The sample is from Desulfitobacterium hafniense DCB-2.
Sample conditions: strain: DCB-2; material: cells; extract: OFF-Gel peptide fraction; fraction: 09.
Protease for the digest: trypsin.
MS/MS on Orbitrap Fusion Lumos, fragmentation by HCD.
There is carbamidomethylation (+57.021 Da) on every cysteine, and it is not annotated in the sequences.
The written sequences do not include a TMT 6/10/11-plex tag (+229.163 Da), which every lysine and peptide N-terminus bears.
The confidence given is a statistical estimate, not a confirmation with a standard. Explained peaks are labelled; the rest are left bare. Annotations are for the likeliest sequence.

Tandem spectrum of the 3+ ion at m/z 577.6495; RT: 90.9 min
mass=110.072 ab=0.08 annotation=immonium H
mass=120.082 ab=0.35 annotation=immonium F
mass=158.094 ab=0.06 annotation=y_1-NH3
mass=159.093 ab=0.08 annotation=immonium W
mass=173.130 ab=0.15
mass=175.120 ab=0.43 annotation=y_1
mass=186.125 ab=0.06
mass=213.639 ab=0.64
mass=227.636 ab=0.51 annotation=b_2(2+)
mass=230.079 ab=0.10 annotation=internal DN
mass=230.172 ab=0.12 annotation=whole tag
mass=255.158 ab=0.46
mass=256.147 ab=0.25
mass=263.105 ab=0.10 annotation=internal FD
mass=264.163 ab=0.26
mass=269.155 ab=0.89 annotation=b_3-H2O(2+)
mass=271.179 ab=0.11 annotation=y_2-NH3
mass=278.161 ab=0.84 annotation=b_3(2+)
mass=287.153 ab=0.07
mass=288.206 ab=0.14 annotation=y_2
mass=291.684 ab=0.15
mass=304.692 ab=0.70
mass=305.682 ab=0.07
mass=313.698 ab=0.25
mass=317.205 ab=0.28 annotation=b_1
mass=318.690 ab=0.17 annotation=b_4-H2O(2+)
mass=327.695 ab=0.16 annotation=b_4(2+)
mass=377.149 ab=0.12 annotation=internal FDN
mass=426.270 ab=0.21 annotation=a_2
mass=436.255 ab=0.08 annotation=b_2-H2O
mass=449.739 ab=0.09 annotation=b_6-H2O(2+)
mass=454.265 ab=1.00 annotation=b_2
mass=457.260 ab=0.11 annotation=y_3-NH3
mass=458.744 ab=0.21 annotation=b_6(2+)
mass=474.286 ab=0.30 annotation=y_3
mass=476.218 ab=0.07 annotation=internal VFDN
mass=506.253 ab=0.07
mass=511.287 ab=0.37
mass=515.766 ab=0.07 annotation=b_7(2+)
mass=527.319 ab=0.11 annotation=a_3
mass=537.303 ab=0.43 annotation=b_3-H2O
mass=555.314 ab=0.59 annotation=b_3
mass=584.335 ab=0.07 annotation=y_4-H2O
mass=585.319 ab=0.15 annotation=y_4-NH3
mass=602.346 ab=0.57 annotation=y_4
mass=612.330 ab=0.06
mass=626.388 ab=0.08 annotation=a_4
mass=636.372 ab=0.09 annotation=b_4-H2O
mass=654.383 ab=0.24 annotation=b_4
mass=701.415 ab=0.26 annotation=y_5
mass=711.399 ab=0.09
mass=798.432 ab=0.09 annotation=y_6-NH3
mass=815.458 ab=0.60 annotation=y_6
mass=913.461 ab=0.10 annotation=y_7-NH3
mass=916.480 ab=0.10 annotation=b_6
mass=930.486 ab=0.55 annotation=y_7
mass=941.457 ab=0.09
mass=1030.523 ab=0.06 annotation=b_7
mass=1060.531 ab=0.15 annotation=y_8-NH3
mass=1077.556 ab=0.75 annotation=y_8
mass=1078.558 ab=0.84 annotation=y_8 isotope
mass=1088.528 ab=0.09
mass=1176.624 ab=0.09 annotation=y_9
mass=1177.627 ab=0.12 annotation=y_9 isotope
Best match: SHTVFDNVQWLR
Assignment confidence: firm
Modified residues: only the fixed ones
Calculated mass: 1729.9103 Da
Bonds covered: 11 of 11
Observed mass: 1729.927 Da
Stretches of unproven order: none